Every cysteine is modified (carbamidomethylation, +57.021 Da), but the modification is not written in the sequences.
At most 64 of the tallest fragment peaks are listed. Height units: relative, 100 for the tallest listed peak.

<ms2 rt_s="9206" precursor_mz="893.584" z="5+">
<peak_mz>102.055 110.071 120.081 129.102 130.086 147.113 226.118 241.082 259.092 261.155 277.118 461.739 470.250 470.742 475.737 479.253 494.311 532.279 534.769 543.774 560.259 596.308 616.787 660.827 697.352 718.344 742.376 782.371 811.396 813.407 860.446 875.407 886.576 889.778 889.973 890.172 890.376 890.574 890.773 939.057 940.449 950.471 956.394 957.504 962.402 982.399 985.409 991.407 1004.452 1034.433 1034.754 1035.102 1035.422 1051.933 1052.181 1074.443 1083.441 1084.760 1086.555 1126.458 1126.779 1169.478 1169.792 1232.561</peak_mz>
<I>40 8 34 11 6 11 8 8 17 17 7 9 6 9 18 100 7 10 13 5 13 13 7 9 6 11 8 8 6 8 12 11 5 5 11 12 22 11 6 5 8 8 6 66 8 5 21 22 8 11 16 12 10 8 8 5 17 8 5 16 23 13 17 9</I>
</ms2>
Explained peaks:
147.113  y1 +K
261.155  y2 +N
860.446  y8
957.504  y9 +P
479.253  y9(2+)
1086.555  y10 +E
543.774  y10(2+)
742.376  b6
813.407  b7 +A
950.471  b8 +H
475.737  b8(2+)
532.279  b9(2+) +L
596.308  b10(2+) +Q
660.827  b11(2+) +E
718.344  b12(2+) +D
782.371  b13(2+) +Q
875.407  b15(2+) +GE
1004.452  b17(2+) +EE
962.402  b24(3+)
991.407  b25(3+) +S
1083.441  b27(3+) +FE
1126.458  b28(3+) +E
1169.478  b29(3+) +E
129.102  y1-18
130.086  y1-17
470.250  y9-18(2+)
470.742  y9-17(2+)
534.769  y10-18(2+)
889.778  prec-18(5+)
889.973  prec-17(5+)
226.118  PGA internal
241.082  EE-18 internal
259.092  EE internal
277.118  FE internal
102.055  imm. E
110.071  imm. H
120.081  imm. F
890.172  prec-17(5+) isotope
890.376  prec-17(5+) 2nd isotope
890.574  prec-17(5+) 3rd isotope
Candidate: LLRDDEAHLQEDQGEEECFHDCSASFEEEPGADKVENK selected as M+1 - very likely
Elemental formula: C184H276N52O74S2
Intensity explained: 73%
Cleavages seen: 18 of 37
From protein: Tetratricopeptide repeat protein 1 (TTC1, Q99614)
Residues: 45-82
Protein's organism: Homo sapiens
Measured neutral mass: 4462.884 Da (M+1 peak)
Stretches of unproven order: L1-E6, G14-E15, C18-A24, F26-E27, G31-E36

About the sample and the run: The sample material stems from Homo sapiens. Conditions of this sample: material: cell line; strain: TYKNUCP. Digest: trypsin. Spectra were acquired by HCD fragmentation.